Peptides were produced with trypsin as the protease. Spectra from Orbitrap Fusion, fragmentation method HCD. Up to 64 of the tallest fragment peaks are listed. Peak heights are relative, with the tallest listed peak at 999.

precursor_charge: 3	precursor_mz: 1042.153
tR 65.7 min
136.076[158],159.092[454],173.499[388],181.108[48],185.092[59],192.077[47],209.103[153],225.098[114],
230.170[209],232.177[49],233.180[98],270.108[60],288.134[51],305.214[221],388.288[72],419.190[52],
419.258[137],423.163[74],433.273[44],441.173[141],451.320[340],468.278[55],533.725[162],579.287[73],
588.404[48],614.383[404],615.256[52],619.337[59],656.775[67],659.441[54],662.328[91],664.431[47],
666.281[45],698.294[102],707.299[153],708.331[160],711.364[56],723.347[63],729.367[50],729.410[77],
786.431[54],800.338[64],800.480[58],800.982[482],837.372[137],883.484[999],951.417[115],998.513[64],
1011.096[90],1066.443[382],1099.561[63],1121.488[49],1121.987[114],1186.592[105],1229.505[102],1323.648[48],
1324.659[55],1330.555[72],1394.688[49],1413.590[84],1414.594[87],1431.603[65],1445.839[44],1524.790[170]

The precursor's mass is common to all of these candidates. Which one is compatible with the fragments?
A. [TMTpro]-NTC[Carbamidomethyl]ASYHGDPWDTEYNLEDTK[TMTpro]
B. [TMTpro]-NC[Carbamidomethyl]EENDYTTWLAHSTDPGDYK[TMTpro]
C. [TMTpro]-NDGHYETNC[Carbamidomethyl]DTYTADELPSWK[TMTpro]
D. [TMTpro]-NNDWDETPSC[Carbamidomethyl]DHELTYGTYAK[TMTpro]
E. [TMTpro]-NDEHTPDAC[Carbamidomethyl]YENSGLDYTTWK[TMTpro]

The answer is B. Per candidate, the matched b and y ions number 2 for A, 21 for B, 3 for C, 2 for D and 2 for E.

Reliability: 99%
Annotation:
- y5, 883.48
- imm. W, 159.09
- y2, 614.38
- b6, 1066.44
- y1, 451.32
- tag ion, 305.21
- b3, 708.33
- imm. Y, 136.08
- internal-AH, 209.10
- internal-HSTD, 441.17
- b4, 837.37
- b1, 419.26
- b5, 951.42
- internal-HS, 225.10
- b16²⁺ M+1, 1121.99
- y8, 1186.59
- b7, 1229.51
- y9²⁺, 662.33
- b9-H2O M+1, 1414.59
- b9-H2O, 1413.59
- y3, 729.41
- b2, 579.29
- b8, 1330.56
- b9, 1431.60
- y6, 998.51
- y7, 1099.56
- internal-DPG, 270.11
- y9 M+1, 1324.66
- y4, 786.43
- internal-TW, 288.13
- b16²⁺, 1121.49
- y10, 1394.69
- internal-AH-CO, 181.11
- y9, 1323.65